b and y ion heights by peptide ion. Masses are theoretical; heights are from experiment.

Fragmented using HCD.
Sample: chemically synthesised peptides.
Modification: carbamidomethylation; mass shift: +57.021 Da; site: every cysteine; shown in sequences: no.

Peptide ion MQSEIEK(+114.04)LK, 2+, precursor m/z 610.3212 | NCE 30
147.113,6 y1+;
260.106,35 b2+;
260.197,5 y2+;
347.138,6 b3+;
476.181,3 b4+;
502.335,11 y3+;
544.801,3 y8++;
631.377,19 y4+;
744.461,17 y5+;
873.504,15 y6+;
960.536,100 y7+;
1088.595,7 y8+

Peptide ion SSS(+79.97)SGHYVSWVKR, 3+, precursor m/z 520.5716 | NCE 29
175.071,39 b2+;
175.119,25 y1+;
201.645,6 y3++;
294.684,8 y4++;
303.214,21 y2+;
312.095,5 b6++;
338.200,11 y5++;
342.070,4 b3+;
387.735,7 y6++;
393.626,5 b7++;
402.282,36 y3+;
469.266,14 y7++;
537.796,36 y8++;
566.307,25 y9++;
588.362,32 y4+;
609.823,100 y10++;
623.182,6 b6+;
675.394,92 y5+;
693.322,50 y11++;
736.838,6 y12++;
774.462,39 y6+;
786.245,5 b7+;
937.525,28 y7+

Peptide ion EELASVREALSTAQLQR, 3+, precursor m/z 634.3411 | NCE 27
175.119,5 y1+;
259.092,26 b2+;
303.178,6 y2+;
308.182,1 y5++;
358.706,5 y6++;
372.177,6 b3+;
393.211,2 b7++;
402.222,5 y7++;
416.262,13 y3+;
493.251,2 b9++;
544.320,30 y4+;
593.309,1 b11++;
615.357,28 y5+;
636.855,10 y11++;
686.389,17 y12++;
716.405,22 y6+;
729.905,79 y13++;
765.423,96 y14++;
785.415,3 b7+;
803.437,45 y7+;
821.965,100 y15++;
886.487,7 y16++;
916.521,10 y8+;
985.495,8 b9+;
1098.579,6 b10+;
1185.611,3 b11+

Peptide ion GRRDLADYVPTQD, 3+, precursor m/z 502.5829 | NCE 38
134.045,7 y1+;
243.133,7 b4++;
262.103,3 y2+;
335.193,2 b6++;
392.707,100 b7++;
474.238,51 b8++;
523.773,30 b9++;
572.299,4 b10++;
622.823,2 b11++;
784.406,2 b7+;
947.469,3 b8+;
1046.538,1 b9+